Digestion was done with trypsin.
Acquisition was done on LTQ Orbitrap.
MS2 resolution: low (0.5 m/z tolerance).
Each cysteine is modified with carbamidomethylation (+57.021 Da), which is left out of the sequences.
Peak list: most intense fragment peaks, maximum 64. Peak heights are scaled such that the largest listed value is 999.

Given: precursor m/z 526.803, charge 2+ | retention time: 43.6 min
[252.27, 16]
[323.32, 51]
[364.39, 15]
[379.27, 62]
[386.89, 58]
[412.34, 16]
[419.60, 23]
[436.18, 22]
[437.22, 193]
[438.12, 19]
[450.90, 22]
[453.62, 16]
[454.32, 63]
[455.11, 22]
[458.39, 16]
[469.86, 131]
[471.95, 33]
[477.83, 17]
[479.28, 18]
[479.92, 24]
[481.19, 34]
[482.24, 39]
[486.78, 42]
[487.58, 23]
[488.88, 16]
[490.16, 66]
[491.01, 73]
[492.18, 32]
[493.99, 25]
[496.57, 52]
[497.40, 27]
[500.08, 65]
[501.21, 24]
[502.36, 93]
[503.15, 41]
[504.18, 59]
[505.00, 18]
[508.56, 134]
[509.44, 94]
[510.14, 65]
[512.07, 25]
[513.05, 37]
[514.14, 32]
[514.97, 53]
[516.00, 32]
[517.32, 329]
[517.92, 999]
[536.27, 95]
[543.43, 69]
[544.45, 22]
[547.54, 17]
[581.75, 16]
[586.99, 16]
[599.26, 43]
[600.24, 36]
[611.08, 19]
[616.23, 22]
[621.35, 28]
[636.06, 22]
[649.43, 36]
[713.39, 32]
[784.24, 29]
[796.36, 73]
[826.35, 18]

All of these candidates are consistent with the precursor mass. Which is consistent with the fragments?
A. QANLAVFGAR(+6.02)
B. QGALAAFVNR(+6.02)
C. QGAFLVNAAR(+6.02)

It is C, QGAFLVNAAR(+6.02). Looking at matched b and y ions, we get 1 for A, 2 for B and 8 for C.

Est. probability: 99%
What each peak is:
323.32: y3
437.22: y4
438.12: y4 M+1
517.32: b5
517.92: precursor-H2O++
536.27: y5
599.26: b6-NH3
616.23: b6
649.43: y6
713.39: b7-NH3
796.36: y7